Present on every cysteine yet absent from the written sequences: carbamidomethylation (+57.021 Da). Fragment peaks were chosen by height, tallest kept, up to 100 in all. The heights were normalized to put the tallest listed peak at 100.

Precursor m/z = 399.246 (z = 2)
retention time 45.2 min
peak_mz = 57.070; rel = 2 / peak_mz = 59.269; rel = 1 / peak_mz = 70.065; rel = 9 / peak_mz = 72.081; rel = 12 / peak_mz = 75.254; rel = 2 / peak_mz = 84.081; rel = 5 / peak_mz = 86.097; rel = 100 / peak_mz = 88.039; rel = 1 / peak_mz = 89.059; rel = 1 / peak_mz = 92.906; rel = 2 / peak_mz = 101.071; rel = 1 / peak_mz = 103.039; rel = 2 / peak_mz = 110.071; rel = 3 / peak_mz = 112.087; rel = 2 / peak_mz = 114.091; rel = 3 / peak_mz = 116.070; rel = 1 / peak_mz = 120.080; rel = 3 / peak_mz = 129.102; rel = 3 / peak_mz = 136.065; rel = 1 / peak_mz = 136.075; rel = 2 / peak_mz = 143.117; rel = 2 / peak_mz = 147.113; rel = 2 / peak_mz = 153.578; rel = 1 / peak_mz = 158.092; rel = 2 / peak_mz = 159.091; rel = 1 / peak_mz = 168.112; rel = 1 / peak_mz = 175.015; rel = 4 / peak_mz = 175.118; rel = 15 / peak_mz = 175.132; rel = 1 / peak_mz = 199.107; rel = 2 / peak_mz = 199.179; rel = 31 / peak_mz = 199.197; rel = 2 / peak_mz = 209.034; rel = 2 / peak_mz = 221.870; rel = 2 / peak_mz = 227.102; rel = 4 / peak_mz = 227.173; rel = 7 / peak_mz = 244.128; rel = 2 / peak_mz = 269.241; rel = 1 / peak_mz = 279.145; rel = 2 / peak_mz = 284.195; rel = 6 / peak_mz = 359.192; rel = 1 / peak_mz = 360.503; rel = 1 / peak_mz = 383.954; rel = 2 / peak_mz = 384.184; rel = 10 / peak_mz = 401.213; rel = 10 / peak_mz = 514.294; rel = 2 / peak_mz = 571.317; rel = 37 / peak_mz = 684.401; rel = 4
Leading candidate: LLGLPER
Est. probability: 0.60
Lower-ranked matches: ILGIPER (prob. 0.40)
Matched peaks under the best match:
70.065  imm(P)
86.097  imm(L/I)
112.087  imm(R-NH3)
158.092  y1-NH3
175.118  y1
199.107  internal PE-CO
199.179  a2
227.102  internal PE
227.173  b2
284.195  b3
384.184  y3-NH3
401.213  y3
514.294  y4
571.317  y5
684.401  y6

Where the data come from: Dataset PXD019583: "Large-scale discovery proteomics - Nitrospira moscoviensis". This one is from Nitrospira moscoviensis. Deep discovery proteomics of the nitrite-oxidizing bacterium Nitrospira moscoviensis grown on nitrite in a membrane bioreactor, to confirm expression of a genome-scale metabolic model. A soluble/whole-cell protein digest was split into 8 high pH reversed-phase fractions, and a membrane protein fraction was digested with five protease schemes; each was injected in duplicate. Conditions of this sample: run type: fraction series; strain: M-1; genome: NZ_CP011801.1; material: cells; medium: NOB mineral salts medium with nitrite; setting: membrane bioreactor, steady state; extract: soluble protein fraction, high pH reversed-phase fractionated; fraction: high pH fraction 5. For digestion, trypsin was used. The measurements were made on Q Exactive.